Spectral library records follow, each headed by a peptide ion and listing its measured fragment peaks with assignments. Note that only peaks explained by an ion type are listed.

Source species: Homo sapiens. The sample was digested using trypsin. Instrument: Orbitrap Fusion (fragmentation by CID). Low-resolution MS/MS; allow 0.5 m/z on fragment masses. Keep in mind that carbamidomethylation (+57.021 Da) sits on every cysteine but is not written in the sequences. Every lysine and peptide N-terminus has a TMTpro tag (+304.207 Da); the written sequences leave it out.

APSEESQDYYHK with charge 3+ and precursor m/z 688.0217
mz=294.65, i=25, ann=y2++
mz=376.23, i=64, ann=b1+
mz=451.28, i=95, ann=y1+
mz=457.86, i=45, ann=y4++
mz=560.30, i=52, ann=b3+
mz=574.79, i=19, ann=b8++
mz=588.41, i=100, ann=y2+
mz=656.60, i=38, ann=b9++
mz=682.20, i=65, ann=p-H2O+++
mz=751.48, i=54, ann=y3+
mz=806.51, i=61, ann=b11++
mz=818.44, i=30, ann=b5+
mz=819.51, i=18, ann=b5+ M+1
mz=844.16, i=88, ann=y11++
mz=1148.56, i=32, ann=b8+
mz=1149.50, i=24, ann=b8+ M+1
mz=1474.69, i=24, ann=b10+
mz=1475.61, i=20, ann=b10+ M+1
Confidence: 99%